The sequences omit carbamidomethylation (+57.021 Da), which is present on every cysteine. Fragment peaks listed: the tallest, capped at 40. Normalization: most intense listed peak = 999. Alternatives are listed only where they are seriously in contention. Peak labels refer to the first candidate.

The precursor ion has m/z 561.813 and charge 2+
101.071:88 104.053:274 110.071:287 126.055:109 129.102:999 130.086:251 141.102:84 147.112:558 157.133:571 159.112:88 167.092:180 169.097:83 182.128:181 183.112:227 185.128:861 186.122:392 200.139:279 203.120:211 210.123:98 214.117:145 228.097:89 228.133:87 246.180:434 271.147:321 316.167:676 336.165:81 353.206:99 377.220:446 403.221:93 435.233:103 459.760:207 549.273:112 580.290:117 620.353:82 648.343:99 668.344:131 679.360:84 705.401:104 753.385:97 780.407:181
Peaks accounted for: y7 = 753.385, b2 = 185.128, b7 = 705.401, b7 2+ = 353.206, b9 2+ = 459.760, a2 = 157.133, internal PTH = 336.165, internal PTHV = 435.233, internal PTHVN = 549.273, internal PTHVNV = 648.343, imm H = 110.071
Call: LAGKPTHVNVS
Estimated confidence: 0.45

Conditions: The study covers Mycobacterium tuberculosis and Homo sapiens. Experimental condition: extract: FASP tryptic digest. The proteins had been digested by trypsin. Instrument: Q Exactive, HCD.